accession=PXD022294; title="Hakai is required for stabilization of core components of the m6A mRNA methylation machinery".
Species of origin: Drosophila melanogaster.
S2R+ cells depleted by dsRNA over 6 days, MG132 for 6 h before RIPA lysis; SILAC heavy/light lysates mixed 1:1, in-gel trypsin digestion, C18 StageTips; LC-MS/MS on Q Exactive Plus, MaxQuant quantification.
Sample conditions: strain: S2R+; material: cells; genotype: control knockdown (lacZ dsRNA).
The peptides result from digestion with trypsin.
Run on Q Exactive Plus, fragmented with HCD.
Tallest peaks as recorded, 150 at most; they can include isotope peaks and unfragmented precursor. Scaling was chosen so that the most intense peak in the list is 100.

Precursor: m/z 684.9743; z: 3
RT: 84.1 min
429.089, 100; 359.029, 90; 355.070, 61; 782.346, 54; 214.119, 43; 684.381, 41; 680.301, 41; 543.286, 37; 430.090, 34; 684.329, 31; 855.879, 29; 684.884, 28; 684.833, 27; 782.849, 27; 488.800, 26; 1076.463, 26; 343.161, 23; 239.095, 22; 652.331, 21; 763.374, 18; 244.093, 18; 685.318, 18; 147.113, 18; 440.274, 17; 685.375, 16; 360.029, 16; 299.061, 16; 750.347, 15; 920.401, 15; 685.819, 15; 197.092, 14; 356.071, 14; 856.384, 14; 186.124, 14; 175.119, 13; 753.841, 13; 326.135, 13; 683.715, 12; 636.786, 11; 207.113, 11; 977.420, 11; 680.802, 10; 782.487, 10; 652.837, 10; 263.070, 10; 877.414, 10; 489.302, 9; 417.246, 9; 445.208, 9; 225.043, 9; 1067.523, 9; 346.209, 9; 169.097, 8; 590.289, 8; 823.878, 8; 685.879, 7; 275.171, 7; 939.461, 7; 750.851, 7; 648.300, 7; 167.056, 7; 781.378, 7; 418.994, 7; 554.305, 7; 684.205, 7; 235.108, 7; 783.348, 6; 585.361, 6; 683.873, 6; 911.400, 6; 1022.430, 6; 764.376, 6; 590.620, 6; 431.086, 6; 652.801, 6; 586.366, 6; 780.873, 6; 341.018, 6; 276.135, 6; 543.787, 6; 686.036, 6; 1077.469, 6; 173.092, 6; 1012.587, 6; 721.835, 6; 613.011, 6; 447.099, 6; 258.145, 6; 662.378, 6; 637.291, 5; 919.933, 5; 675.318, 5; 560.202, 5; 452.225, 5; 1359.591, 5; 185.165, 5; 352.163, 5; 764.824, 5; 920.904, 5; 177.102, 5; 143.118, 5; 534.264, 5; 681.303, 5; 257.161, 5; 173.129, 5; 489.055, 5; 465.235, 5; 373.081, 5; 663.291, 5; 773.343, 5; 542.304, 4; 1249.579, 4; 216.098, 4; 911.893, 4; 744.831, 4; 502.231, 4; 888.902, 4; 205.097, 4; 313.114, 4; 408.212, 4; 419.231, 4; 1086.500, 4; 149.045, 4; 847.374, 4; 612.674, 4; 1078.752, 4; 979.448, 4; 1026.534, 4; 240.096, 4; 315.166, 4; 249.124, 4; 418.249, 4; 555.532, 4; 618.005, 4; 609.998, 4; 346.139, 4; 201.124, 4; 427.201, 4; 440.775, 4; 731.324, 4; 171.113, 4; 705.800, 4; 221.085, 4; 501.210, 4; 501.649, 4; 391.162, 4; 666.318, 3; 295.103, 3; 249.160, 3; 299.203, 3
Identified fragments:
mz,ion
147.11,y1
275.17,y2
346.21,y3
417.25,y4
554.31,y5
939.46,y8
1086.50,y9
636.79,y11++
1359.59,y12
680.30,y12++
753.84,y13++
782.35,y14++
855.88,y15++
920.40,y16++
977.42,y17++
214.12,b2
343.16,b3
257.16,y2-H2O
258.15,y2-NH3
648.30,y12-CH4SO++
721.84,y13-CH4SO++
744.83,y13-H2O++
750.35,y14-CH4SO++
773.34,y14-H2O++
823.88,y15-CH4SO++
847.37,y15-NH3++
911.40,y16-H2O++
197.09,b2-NH3
326.14,b3-NH3
186.12,a2
315.17,a3
352.16,int FGF
391.16,int NEF
418.25,y4 M+1
637.29,y11++ M+1
680.80,y12++ M+1
681.30,y12++ M+2
750.85,y14-CH4SO++ M+1
782.85,y14++ M+1
783.35,y14++ M+2
856.38,y15++ M+1
920.90,y16++ M+1
Top hit: VNEFGFSGEM(+15.99)EQQHAAQK
ID confidence: high
Modified residues: oxidation on M10; Molecular formula: C87H129N25O31S; Calculated mass: 2051.9007 Da; Error: +0.2 ppm; Backbone bonds with an ion: 14 of 17; Protein: LP05054p (Dmel\CG3702, Q9VQX6); Measured neutral mass: 2051.901 Da